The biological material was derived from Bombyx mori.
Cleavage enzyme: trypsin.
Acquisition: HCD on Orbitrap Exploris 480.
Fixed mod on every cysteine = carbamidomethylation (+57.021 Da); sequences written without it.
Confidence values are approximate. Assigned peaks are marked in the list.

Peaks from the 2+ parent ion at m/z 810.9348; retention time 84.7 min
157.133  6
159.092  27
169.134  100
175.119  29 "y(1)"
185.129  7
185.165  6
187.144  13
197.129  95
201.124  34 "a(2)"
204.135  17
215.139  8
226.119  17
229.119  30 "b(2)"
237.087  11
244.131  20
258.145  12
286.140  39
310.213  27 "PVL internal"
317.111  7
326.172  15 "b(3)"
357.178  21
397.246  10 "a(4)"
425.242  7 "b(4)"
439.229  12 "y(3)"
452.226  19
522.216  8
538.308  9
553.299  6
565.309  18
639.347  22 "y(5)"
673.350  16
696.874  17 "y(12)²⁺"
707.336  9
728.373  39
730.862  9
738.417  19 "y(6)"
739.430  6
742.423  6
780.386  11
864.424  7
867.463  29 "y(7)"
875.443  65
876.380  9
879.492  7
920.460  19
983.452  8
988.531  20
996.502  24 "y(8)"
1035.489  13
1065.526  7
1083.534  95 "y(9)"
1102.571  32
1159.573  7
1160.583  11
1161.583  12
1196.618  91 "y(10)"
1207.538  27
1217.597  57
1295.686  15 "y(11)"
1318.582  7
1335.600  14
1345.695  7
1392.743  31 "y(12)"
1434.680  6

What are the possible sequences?
VEPVLSEEVTVTYR
Posterior probability: 90%

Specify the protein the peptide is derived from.
Calcium uniporter protein (A0A8R2AM41), residues 65 to 78.

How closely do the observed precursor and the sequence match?
The computed m/z is 810.9276; the error is therefore +8.9 ppm.

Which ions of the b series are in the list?
b2, b3 and b4.

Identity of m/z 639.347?
The ion y(5) gives the peak at m/z 639.347; it corresponds to the last 5 residues (TVTYR), charge 1+.